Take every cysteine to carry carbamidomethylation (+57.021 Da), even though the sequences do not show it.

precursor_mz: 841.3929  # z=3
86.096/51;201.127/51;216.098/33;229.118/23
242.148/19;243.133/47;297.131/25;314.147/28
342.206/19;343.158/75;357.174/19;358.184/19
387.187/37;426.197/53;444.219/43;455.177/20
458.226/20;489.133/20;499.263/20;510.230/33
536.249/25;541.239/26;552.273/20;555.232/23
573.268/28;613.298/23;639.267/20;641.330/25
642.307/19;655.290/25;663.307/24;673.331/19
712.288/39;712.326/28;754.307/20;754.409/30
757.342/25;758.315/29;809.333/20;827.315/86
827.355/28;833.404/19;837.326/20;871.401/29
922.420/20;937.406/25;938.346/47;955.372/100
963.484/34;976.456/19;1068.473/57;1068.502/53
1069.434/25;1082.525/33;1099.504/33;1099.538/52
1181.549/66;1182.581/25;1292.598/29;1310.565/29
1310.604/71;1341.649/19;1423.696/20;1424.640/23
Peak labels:
86.096 → immonium L/I
201.127 → a2+
216.098 → internal NT
229.118 → b2+
242.148 → internal LQ
243.133 → internal LE
314.147 → internal QGQ
342.206 → internal VLE
343.158 → b3+
387.187 → y3-H2O+
426.197 → b4-H2O+
458.226 → internal INTE
552.273 → y4+
555.232 → b5-H2O+
712.288 → y5+
827.315 → y6+
938.346 → y7-NH3+
955.372 → y7+
1068.473 → y8+
1099.504 → b10+
1181.549 → y9+
1292.598 → y10-H2O+
1310.604 → y10+
1341.649 → b12+
1423.696 → y11+
Proposed sequence: DINTEQGQNVLEILQDCFEEK, 99%
Formula: C106H168N28O41S | Error: -2.9 ppm | Share of listed intensity explained: 51% | Cleavages seen: 10 of 20 | Protein match: Centromere protein C (CENPC, Q03188) | Taxon: Homo sapiens | Order taken from the database: D1-I2, T4-V10, F18-K21

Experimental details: The origin of the sample is Homo sapiens. Sample conditions: material: induced pluripotent stem cells; strain: 32R1-P32. The protein sample was treated with trypsin for digestion. The experiment used TripleTOF 5600 as its mass spectrometer.